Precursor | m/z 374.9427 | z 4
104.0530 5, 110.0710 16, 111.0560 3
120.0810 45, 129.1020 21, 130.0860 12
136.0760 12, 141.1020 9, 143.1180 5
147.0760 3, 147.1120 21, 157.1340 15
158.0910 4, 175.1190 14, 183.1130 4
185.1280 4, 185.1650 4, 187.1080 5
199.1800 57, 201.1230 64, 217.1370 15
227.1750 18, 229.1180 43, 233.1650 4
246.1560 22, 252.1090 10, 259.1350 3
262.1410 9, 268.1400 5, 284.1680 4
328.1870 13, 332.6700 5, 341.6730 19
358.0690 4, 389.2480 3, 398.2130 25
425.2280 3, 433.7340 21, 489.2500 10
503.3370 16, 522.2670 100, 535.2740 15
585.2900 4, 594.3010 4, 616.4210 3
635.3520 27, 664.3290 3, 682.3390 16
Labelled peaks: H immonium at 110.0710 | F immonium at 120.0810 | y1-H2O at 129.1020 | y1-NH3 at 130.0860 | y1 at 147.1120 | int AL-CO at 157.1340 | int AL at 185.1280 | int VS at 187.1080 | a2 at 201.1230 | b2 at 229.1180 | int HN at 252.1090 | y4 2+ at 268.1400 | y2 at 284.1680 | b3 at 328.1870 | y5 2+ at 341.6730 | y3 at 398.2130 | y7 2+ at 433.7340 | y8-H2O 2+ at 489.2500 | y4 at 535.2740 | y10 2+ at 585.2900 | y5 at 682.3390
Putative IDs: {"DLVSSEALFHNHK": "confident"}
Mods: none
Molecular formula: C66H101N19O21
Calculated mass: 1495.7419 Da
Precursor mass error: -0.2 ppm
Cleavages seen: 8 of 12
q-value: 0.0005
Source protein: Spectrin alpha chain, erythrocytic 1 (Spta1, P08032)
Protein positions: 293-305
Observed mass: 1495.742 Da

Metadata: organism=Mus musculus. Recorded for this sample: material: brain. The digestion used trypsin. Instrument: Q Exactive.